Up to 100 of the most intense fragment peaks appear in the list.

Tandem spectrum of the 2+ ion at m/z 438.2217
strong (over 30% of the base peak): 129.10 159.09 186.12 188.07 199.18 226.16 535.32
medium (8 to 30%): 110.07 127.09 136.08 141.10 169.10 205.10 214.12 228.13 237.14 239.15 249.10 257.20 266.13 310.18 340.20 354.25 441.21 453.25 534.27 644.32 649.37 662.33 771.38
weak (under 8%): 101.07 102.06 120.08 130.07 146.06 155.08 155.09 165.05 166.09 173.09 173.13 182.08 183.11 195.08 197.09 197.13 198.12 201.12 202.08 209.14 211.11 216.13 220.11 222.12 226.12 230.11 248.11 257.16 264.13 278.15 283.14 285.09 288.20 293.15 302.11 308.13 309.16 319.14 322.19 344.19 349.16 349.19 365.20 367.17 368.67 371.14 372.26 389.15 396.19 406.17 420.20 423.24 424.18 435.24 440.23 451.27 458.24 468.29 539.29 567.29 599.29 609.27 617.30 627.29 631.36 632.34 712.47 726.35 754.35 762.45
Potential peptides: {"NVQKSNW": "99%"}
Mods: none | Calculated mass: 874.4297 Da | Precursor mass error: -1.0 ppm | Residues the ladder does not order: N1-V2
Peak assignments: 205.10: y1, 319.14: y2, 406.17: y3, 534.27: y4, 662.33: y5, 214.12: b2, 302.11: y2-NH3, 389.15: y3-NH3, 644.32: y5-H2O, 197.09: b2-NH3, 453.25: b4-NH3, 539.29: b5-H2O, 186.12: a2, 344.19: internal QKS, 458.24: internal QKSN, 101.07: imm(Q), 159.09: imm(W)

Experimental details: The sample was prepared from Caenorhabditis elegans. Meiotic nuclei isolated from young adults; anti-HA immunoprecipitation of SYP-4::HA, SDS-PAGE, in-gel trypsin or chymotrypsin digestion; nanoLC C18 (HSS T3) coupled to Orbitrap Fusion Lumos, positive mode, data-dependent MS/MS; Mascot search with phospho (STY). The sample: strain: syp-4::ha(ie29); gfp::cosa-1(meIs8); genotype: HA-tagged SYP-4, GFP-tagged COSA-1; material: meiotic nuclei from germline; time: young adult (48 hours after L1); medium: peptone-enriched nematode growth medium with E. coli OP50; treatment: bait: anti-HA antibody (SYP-4::HA); extract: anti-HA immunoprecipitation, in-gel digestion. Digested with chymotrypsin.